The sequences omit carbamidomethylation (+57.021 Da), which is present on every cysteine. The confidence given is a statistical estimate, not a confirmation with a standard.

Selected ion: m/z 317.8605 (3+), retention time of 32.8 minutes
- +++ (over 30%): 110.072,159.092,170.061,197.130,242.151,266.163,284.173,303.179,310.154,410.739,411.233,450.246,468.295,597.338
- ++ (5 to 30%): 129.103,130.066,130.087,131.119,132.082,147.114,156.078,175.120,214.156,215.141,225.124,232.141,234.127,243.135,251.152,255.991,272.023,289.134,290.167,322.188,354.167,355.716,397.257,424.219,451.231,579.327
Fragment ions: 147.114 y1; 284.173 y2; 397.257 y3; 468.295 y4; 597.338 y5; 355.716 y6^2; 242.151 b2; 129.103 y1-H2O; 130.087 y1-NH3; 266.163 y2-H2O; 579.327 y5-H2O; 290.167 y5-H2O^2; 410.739 y7-H2O^2; 411.233 y7-NH3^2; 225.124 b2-NH3; 214.156 a2; 322.188 internal AIH; 451.231 internal EAIH; 110.072 Imm-H
Candidates: {"LQLEAIHK": "99%"}
Theoretical neutral mass: 950.5549 Da | Mass error: +5.0 ppm | From protein: General transcription factor 3C polypeptide 2 (GTF3C2, Q8WUA4) | Residues: 832-839 | Organism: Homo sapiens

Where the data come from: Sample origin: Homo sapiens. The proteins were cleaved with trypsin. Fragmentation type: HCD.